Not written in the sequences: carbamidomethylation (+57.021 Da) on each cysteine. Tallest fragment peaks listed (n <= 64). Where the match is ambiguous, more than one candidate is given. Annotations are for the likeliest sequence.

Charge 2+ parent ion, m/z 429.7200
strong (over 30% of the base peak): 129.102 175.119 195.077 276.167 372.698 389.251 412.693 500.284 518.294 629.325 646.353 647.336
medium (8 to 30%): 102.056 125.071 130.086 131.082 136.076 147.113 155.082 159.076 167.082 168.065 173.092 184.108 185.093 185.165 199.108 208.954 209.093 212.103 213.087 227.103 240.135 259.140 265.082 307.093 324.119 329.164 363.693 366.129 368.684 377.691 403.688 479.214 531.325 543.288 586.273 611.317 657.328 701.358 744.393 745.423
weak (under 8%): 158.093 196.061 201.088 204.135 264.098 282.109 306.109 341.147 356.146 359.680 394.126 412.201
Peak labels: 102.056 immonium E; 158.093 y1-NH3; 175.119 y1; 184.108 a2; 195.077 b2-NH3; 199.108 int(PE-CO); 209.093 int(PE-H2O); 212.103 b2; 227.103 int(PE); 259.140 y2-NH3; 276.167 y2; 324.119 b3-NH3; 341.147 b3; 356.146 int(PEE); 363.693 y6-H2O 2+; 372.698 y6 2+; 389.251 y3; 500.284 y4-H2O; 518.294 y4; 629.325 y5-H2O; 647.336 y5; 744.393 y6
Peptide call: NPEEITR
Estimated confidence: 70%
Could also be: NPEELTR [30%]
Observed mass: 857.425 Da

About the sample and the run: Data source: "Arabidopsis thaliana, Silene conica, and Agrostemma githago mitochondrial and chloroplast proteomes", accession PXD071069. The sample was digested using trypsin. Data were collected with HCD fragmentation on Q Exactive HF.